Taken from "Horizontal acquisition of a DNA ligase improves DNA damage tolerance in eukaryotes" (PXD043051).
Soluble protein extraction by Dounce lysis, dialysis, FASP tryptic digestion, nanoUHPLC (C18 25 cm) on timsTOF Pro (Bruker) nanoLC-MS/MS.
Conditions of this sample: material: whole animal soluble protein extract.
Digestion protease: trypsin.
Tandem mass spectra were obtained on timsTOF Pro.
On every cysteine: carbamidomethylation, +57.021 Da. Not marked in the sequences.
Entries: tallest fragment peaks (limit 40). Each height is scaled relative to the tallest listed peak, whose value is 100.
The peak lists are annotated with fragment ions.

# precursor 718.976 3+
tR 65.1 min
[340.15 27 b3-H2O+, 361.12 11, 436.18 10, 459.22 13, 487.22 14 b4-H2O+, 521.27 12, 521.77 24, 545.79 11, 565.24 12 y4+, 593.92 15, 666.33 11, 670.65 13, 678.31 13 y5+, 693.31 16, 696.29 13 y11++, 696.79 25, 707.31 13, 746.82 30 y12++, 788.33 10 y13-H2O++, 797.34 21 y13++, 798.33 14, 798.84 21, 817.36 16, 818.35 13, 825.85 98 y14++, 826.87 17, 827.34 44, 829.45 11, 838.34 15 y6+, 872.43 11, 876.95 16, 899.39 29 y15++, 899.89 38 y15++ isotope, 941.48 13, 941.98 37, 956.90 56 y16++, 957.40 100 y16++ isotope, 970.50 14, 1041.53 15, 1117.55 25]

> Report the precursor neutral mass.
2153.906 Da, which is the difference m/z − 1.00728 multiplied by 3.

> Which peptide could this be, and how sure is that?
ELDFGTTGDHMLCIEECK (0.99)

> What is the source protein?
T-complex protein 1 subunit epsilon (EDS130_LOCUS21470, A0A814R956, Adineta ricciae), residues 361 to 378.